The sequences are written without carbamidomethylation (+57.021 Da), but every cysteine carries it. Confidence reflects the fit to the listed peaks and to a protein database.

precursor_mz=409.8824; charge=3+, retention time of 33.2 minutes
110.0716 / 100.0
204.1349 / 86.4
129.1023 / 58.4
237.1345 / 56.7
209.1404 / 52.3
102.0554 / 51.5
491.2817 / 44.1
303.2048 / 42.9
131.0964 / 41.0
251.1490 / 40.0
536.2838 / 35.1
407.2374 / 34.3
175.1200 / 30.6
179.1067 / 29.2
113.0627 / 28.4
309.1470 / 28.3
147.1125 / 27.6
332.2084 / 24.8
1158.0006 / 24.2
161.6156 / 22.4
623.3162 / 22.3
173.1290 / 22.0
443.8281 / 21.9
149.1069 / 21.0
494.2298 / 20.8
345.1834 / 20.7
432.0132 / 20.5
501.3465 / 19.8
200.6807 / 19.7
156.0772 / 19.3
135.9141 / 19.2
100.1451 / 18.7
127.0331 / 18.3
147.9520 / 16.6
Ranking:
* HVIGESNSTVGK	0.99
Mods: none
Elemental formula: C51H86N16O19
Matched intensity: 56%
Source protein: Triosephosphate isomerase (LOC112288984, A0A2K1JU17)
Precursor neutral mass: 1226.625 Da
Fragment assignments:
imm(E)	102.0554
imm(H)	110.0716
y1-H2O	129.1023
y1	147.1125
y2	204.1349
a2	209.1404
b2	237.1345
y3	303.2048
b3-H2O	332.2084
b4	407.2374
y5	491.2817
b5	536.2838
b6	623.3162

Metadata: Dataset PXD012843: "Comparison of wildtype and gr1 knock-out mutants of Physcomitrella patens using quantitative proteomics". The biological material was derived from Physcomitrium patens. The sample: material: protonema; treatment: high light; time: 1 h; mixed genotypes: wild type background (plastid roGFP2 sensor line) and gr1 knockout. The protease here was trypsin. MS/MS on Q Exactive, fragmentation by HCD.